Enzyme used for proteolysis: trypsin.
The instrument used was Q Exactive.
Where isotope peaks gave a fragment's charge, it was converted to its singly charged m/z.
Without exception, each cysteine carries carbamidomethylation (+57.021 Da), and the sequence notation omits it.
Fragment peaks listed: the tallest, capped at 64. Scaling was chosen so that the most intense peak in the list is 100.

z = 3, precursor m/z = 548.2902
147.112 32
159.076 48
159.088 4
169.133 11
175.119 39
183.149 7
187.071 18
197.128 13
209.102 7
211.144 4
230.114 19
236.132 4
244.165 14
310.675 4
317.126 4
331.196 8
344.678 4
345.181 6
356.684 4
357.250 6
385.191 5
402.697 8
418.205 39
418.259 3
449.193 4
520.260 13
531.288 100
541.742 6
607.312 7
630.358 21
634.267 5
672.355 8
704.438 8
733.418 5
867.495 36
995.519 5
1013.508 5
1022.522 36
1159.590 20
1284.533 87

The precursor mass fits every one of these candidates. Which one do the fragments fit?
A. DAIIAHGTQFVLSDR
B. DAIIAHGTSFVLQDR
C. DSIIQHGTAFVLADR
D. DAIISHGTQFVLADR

Option: B; peptide: DAIIAHGTSFVLQDR. Looking at matched b and y ions, we get 5 for A, 9 for B, 1 for C and 3 for D.

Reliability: secure, 99%
Fragment ions: [(159.076, "a2"), (175.119, "y1"), (187.071, "b2"), (209.102, "int AH"), (418.205, "y3"), (531.288, "y4"), (630.358, "y5"), (672.355, "y12++"), (1013.508, "b10"), (1022.522, "y9"), (1159.590, "y10")]